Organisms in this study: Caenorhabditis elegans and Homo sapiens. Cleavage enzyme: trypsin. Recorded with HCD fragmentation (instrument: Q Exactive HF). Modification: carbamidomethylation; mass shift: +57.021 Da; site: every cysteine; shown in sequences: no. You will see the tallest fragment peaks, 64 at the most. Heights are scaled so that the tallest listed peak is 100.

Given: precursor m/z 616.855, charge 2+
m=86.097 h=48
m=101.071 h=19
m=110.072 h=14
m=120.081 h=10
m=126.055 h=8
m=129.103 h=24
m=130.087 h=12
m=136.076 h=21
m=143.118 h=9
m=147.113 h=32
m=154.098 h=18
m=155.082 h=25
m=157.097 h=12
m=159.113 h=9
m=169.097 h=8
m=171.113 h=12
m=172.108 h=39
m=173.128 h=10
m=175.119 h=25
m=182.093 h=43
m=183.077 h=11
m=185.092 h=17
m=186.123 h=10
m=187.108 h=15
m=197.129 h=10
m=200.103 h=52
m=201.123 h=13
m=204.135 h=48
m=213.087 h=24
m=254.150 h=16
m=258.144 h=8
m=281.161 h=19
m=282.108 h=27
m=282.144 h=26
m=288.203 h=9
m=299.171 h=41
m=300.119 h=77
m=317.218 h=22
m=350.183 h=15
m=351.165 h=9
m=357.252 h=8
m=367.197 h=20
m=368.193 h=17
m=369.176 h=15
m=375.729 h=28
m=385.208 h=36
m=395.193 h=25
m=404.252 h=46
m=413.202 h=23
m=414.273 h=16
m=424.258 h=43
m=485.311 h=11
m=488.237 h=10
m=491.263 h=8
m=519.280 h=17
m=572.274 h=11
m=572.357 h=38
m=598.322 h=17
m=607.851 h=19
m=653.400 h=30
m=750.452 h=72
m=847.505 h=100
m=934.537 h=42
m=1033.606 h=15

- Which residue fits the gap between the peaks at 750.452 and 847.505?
  The residue mass of proline (P) is 97.053, which matches the gap of 97.053.

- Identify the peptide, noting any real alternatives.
  QAVSPPPAAGPIK
Probability: 99%

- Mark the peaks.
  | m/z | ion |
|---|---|
| 86.097 | L/I immonium |
| 101.071 | a_1 |
| 129.103 | y_1-H2O |
| 130.087 | y_1-NH3 |
| 143.118 | int. AV-CO |
| 147.113 | y_1 |
| 155.082 | int. GP |
| 157.097 | int. SP-CO |
| 159.113 | int. VS-CO |
| 169.097 | int. PA |
| 171.113 | int. AV |
| 172.108 | a_2 |
| 182.093 | b_2-H2O |
| 183.077 | b_2-NH3 |
| 185.092 | int. SP |
| 187.108 | int. VS |
| 200.103 | b_2 |
| 258.144 | int. AVS |
| 281.161 | b_3-H2O |
| 282.144 | b_3-NH3 |
| 299.171 | b_3 |
| 357.252 | y_3 |
| 368.193 | b_4-H2O |
| 369.176 | b_4-NH3 |
| 375.729 | y_8^2+ |
| 414.273 | y_4 |
| 424.258 | y_9^2+ |
| 485.311 | y_5 |
| 491.263 | int. PPPAAG |
| 607.851 | p-H2O^2+ |
| 653.400 | y_7 |
| 750.452 | y_8 |
| 847.505 | y_9 |
| 934.537 | y_10 |
| 1033.606 | y_11 |